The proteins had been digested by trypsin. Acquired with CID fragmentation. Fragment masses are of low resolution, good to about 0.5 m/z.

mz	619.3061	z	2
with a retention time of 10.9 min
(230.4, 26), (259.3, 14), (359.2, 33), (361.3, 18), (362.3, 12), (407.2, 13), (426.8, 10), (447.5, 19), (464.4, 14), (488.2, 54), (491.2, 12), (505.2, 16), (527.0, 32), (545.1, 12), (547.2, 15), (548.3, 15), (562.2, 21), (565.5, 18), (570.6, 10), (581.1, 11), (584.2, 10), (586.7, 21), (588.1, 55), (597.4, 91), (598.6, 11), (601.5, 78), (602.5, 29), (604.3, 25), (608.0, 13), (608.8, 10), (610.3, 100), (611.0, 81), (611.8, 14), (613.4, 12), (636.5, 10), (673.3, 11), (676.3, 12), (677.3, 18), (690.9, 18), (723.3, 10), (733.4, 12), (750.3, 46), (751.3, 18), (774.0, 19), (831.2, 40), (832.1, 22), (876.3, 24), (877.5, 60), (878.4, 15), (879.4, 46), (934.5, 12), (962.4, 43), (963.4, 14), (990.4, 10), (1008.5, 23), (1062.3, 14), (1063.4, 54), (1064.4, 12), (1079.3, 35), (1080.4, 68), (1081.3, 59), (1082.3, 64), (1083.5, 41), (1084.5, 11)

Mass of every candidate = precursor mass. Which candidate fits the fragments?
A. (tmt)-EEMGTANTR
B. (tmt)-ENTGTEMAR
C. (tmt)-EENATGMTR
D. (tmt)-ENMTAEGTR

C, which is (tmt)-EENATGMTR.

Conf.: very strong, 99%
Labelled peaks:
407.2,y3
464.4,y4
750.3,y7
879.4,y8
359.2,b1
488.2,b2
673.3,b4
831.2,b6
962.4,b7
1063.4,b8
547.2,y5-H2O
584.2,b3-H2O
610.3,prec-H2O(2+)
751.3,y7+i
832.1,b6+i
963.4,b7+i
1064.4,b8+i